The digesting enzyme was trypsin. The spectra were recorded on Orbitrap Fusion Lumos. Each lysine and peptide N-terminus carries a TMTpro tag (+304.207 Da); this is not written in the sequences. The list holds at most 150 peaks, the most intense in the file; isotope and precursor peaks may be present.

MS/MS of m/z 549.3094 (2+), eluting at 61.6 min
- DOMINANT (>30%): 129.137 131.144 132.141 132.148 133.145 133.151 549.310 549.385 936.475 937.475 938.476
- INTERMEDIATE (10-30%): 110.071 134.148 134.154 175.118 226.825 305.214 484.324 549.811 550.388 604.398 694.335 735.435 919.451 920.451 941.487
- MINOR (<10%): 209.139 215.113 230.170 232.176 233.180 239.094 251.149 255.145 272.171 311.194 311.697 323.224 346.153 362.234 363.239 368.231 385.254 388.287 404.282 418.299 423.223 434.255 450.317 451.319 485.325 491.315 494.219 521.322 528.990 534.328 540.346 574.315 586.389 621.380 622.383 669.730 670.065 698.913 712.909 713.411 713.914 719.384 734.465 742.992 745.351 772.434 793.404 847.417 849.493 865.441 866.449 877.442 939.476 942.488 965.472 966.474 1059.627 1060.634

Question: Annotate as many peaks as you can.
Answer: y_1 +R (175.118), y_4 +MMG (494.219), y_6 +SI (694.335), b_1 +V (404.282), b_2 +S (491.315), b_3 +I (604.398), b_4 +M (735.435), y_2-NH3 (215.113), y_3-NH3 (346.153), b_3-H2O (586.389), parent(2+) (549.310), tag ion (305.214), tag reporter (129.137), tag reporter (131.144), tag reporter (132.141), tag reporter (132.148), tag reporter (133.145), tag reporter (133.151), tag reporter (134.148), tag reporter (134.154), parent(2+) M+1 (549.811)

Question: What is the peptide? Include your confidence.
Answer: VSIMMGR (very likely)

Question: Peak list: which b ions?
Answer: b1, b2, b3 and b4.